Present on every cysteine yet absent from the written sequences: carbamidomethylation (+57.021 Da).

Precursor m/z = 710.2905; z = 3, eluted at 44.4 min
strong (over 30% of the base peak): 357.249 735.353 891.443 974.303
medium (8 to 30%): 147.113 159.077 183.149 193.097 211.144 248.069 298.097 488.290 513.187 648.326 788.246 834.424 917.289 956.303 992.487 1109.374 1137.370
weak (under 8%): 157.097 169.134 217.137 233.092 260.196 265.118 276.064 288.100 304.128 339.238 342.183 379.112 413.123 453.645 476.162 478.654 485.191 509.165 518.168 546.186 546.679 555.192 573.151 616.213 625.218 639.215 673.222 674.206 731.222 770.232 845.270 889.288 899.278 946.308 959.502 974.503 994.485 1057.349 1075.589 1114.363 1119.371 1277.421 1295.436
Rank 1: GGTCHCDEGYTGVSCMPLK
How sure: near certain, 99%
Molecular formula: C85H133N25O31S4
Precursor mass error: +0.7 ppm
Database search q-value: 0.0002
Measured neutral mass: 2127.850 Da
Fragment annotation:
147.113: y1
157.097: int GV
159.077: int GT
183.149: int PL-CO
211.144: int PL
248.069: int SC
260.196: y2
265.118: int YT
276.064: int CD
298.097: int CH
339.238: y3-H2O
342.183: int MPL
357.249: y3
379.112: int SCM
413.123: int HCD
476.162: int SCMP
478.654: b9-H2O^2
485.191: a5
488.290: y4
513.187: b5
573.151: int CHCD
639.215: b12-H2O^2
648.326: y5
673.222: b6
735.353: y6
770.232: b7-H2O
788.246: b7
834.424: y7
889.288: a8
891.443: y8
899.278: b8-H2O
917.289: b8
946.308: a9
956.303: b9-H2O
974.303: b9
992.487: y9
1109.374: a10
1119.371: b10-H2O
1137.370: b10
1277.421: b12-H2O
1295.436: b12

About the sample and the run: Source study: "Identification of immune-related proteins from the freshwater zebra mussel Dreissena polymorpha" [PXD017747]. The origin of the sample is Dreissena polymorpha. Proteins were digested with trypsin. The mass spectrometer used for acquisition was Q Exactive HF.